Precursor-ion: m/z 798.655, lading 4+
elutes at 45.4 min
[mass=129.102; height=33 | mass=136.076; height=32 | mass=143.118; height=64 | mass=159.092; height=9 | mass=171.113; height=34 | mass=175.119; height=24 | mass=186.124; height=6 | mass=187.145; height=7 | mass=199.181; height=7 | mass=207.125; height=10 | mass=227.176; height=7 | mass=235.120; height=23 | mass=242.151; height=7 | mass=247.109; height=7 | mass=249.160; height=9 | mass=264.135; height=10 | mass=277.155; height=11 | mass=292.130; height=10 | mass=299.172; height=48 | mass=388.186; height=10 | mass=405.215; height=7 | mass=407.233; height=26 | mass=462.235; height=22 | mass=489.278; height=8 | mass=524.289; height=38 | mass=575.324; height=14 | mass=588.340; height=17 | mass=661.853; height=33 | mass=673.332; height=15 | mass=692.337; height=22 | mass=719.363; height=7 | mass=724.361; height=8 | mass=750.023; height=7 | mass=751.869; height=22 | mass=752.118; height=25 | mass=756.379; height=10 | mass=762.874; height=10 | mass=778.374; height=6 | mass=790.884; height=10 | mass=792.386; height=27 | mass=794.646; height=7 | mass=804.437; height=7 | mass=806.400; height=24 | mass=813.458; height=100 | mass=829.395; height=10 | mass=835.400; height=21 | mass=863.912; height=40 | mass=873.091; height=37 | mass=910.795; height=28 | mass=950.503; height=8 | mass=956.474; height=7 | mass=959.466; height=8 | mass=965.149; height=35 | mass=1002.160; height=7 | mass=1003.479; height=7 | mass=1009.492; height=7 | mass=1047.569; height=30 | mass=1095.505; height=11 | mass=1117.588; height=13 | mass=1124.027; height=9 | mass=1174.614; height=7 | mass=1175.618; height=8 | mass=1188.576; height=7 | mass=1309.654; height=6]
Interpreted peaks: 813.458 -> y7 | 143.118 -> a2 | 299.172 -> b3 | 863.912 -> y16²⁺ | 524.289 -> y9²⁺ | 873.091 -> y23³⁺ | 965.149 -> y25³⁺ | 171.113 -> b2 | 661.853 -> y12²⁺ | 136.076 -> imm(Y) | 1047.569 -> y9 | 910.795 -> y24³⁺ | 792.386 -> y21³⁺ | 407.233 -> y7²⁺ | 175.119 -> y1 | 806.400 -> y15²⁺ | 235.120 -> internal PH | 462.235 -> b4 | 692.337 -> y18³⁺ | 835.400 -> y22³⁺ | 575.324 -> b5 | 1117.588 -> b10 | 277.155 -> internal YL | 207.125 -> internal PH-CO | 292.130 -> internal QY | 264.135 -> internal QY-CO | 388.186 -> internal K(cam)DS | 249.160 -> internal YL-CO | 1124.027 -> y20²⁺ | 489.278 -> y4 | 405.215 -> internal LQY | 719.363 -> y13²⁺ | 199.181 -> internal LL-CO | 227.176 -> internal LL | 956.474 -> y17²⁺ | 242.151 -> internal LQ | 186.124 -> internal KG
Sequences that fit:
  GLQYLLEKGDYK(cam)DSSDFGAPHPQVQSVR (about even, 40%)
  GLQYLLEKGD(cam)YKDSSDFGAPHPQVQSVR (less likely, 20%)
  GLQYLLEK(cam)GDYKDSSDFGAPHPQVQSVR (less likely, 5%)
  something unlisted (less likely, 35%)
Localization is not certain.

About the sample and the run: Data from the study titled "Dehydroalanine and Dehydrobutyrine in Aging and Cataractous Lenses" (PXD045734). The sample was obtained from Homo sapiens. Experimental condition: material: lens fiber cells; extract: urea-insoluble fraction; lens region: cortex. The sample was digested using trypsin. Instrument: Q Exactive (fragmentation by HCD).